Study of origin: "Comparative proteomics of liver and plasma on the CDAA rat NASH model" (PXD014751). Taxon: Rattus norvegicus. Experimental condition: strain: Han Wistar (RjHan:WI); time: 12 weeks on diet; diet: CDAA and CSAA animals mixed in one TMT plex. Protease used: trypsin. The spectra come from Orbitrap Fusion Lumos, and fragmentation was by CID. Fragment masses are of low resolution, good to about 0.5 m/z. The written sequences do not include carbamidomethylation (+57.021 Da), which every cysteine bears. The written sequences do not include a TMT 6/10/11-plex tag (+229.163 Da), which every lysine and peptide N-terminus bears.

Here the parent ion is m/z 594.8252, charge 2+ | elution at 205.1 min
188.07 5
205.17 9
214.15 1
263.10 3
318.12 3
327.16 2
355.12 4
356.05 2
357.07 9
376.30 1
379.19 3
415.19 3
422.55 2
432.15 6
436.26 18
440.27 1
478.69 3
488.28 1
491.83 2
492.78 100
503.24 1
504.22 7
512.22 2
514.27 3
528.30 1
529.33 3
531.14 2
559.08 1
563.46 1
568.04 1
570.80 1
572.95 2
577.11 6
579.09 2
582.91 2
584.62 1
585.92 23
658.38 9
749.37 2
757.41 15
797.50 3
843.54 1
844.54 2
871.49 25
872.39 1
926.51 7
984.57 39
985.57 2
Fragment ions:
b7	984.57
b6	871.49
prec-H2O++	585.92
b5	757.41
b4	658.38
y1	205.17
y3	432.15
y1-NH3	188.07
b3	529.33
y4-NH3	514.27
y2	318.12
y3-NH3	415.19
b7 iso1	985.57
b6 iso1	872.39
Likeliest peptide: EVAEVNLW (99%)
Mods: only the fixed ones
Formula: C52[13C]4H86N11[15N]O16
Monoisotopic mass: 1187.6389 Da
Bonds covered: 5 of 7
Protein match: D-beta-hydroxybutyrate dehydrogenase, mitochondrial (Bdh1, P29147)
Residues: 163-170
Taxon: Rattus norvegicus
Measured neutral mass: 1187.636 Da
Order not shown by the fragments: E1-A3